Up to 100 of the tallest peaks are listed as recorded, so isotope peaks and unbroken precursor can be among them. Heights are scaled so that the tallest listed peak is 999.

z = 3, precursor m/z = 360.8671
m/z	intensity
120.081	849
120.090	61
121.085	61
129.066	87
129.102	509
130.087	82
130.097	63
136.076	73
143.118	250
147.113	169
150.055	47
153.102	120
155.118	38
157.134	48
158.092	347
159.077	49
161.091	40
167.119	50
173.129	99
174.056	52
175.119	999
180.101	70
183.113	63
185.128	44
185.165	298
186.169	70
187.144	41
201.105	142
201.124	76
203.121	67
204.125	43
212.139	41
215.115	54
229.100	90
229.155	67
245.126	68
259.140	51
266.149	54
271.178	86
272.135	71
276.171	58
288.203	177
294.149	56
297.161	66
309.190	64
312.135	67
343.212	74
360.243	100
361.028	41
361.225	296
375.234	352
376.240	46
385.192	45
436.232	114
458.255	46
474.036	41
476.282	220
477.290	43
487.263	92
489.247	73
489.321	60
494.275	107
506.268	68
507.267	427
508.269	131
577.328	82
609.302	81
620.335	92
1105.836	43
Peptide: FKPMTTSLR
Probability: 98%
Runners-up: -
PTMs: none
Chemical formula: C48H81N13O13S
Bonds covered: 6 of 8
Protein's organism: Proteus mirabilis
Observed mass: 1079.579 Da
Residues whose order the peaks leave open: F1-K2, P3-M4
Fragment ions: 120.081 [imm F], 121.085 [imm F isotope], 158.092 [y1-NH3], 173.129 [internal-SL-CO], 175.119 [y1], 183.113 [internal-SL-H2O], 201.105 [internal-PM-CO], 201.124 [internal-SL], 229.100 [internal-PM], 259.140 [b2-NH3], 271.178 [y2-NH3], 276.171 [b2], 288.203 [y2], 375.234 [y3], 376.240 [y3 isotope], 458.255 [y8-H2O++], 476.282 [y4], 477.290 [y4 isotope], 577.328 [y5]

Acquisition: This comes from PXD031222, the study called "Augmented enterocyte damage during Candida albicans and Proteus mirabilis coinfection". The study's record names Candida albicans and Proteus mirabilis HI4320. Cleavage enzyme: trypsin. Instrument | Q Exactive HF.